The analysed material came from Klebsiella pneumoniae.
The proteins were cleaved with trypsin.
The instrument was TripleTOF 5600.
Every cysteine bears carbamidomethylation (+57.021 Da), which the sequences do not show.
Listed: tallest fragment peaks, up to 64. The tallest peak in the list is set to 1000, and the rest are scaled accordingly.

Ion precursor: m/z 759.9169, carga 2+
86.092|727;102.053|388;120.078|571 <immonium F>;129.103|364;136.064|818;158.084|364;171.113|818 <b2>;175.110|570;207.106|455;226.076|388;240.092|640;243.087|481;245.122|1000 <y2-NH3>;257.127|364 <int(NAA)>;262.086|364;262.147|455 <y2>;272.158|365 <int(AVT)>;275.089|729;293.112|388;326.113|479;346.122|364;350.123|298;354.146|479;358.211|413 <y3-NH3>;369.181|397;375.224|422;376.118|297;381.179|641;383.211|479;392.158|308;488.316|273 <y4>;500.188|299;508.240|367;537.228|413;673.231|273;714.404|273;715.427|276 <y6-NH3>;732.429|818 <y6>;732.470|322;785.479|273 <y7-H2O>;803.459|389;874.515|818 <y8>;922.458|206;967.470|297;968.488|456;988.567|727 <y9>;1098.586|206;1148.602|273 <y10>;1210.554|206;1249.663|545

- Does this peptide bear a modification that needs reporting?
  No modification to report.

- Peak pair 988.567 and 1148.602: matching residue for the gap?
  Taking the difference yields 160.035, in agreement with cysteine (C) with carbamidomethylation, residue mass 160.031.

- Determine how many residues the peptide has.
  Its length is 14 residues.

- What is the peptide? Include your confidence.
  VAVTCNAAPFLISR [0.99]

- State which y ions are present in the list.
  y2, y4, y6, y8, y9 and y10.

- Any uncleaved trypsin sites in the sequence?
  None present.

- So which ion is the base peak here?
  m/z 245.122 is assigned as y2-NH3, that is, the last 2 residues (SR), charge 1+ after loss of ammonia.